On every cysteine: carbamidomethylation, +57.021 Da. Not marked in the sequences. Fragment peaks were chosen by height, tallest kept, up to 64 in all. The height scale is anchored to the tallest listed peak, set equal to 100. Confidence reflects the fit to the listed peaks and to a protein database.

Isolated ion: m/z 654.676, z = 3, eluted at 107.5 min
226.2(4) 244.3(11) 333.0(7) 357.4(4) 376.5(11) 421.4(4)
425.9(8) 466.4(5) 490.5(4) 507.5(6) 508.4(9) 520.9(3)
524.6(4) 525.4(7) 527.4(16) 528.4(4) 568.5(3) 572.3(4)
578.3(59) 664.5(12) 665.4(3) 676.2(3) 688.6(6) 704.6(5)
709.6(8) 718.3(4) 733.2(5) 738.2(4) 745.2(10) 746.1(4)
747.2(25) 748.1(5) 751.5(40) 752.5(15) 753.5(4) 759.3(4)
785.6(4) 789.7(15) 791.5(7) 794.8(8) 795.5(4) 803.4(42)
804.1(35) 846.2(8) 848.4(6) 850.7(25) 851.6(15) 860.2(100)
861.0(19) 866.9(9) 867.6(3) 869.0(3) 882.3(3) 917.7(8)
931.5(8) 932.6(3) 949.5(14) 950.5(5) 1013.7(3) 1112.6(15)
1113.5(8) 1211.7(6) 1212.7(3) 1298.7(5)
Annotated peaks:
  244.3 y2
  357.4 y3
  527.4 y5
  664.5 y6
  751.5 y7
  376.5 y7^2
  850.7 y8
  425.9 y8^2
  1013.7 y9
  507.5 y9^2
  866.9 y16^2
  578.3 y16^3
  791.5 b7
  848.4 b8
  949.5 b9
  1112.6 b10
  1211.7 b11
  1298.7 b12
  747.2 b14^2
  803.4 b15^2
  860.2 b16^2
  226.2 y2-H2O
  931.5 b9-H2O
  709.6 b13-H2O^2
  528.4 y5 iso1
  665.4 y6 iso1
  752.5 y7 iso1
  851.6 y8 iso1
  932.6 b9-H2O iso1
  950.5 b9 iso1
  1113.5 b10 iso1
  1212.7 b11 iso1
Proposed peptides:
  DDSGRFLGTYVSHGILPK	99%
Molecular formula: C88H136N24O27
Bonds covered: 11 of 17
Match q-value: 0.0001
Species: Bdellovibrio bacteriovorus
Neutral mass: 1961.006 Da

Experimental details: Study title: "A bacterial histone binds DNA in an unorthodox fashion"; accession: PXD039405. Conditions of this sample: organism: Bdellovibrio bacteriovorus; material: cells; extract: sucrose gradient top fraction (soluble cytosolic proteins); method: LTQ Orbitrap Velos, CID, 120 min stepped gradient. Enzyme used for proteolysis: trypsin. Fragmented using CID. Fragment masses are of low resolution, good to about 0.5 m/z.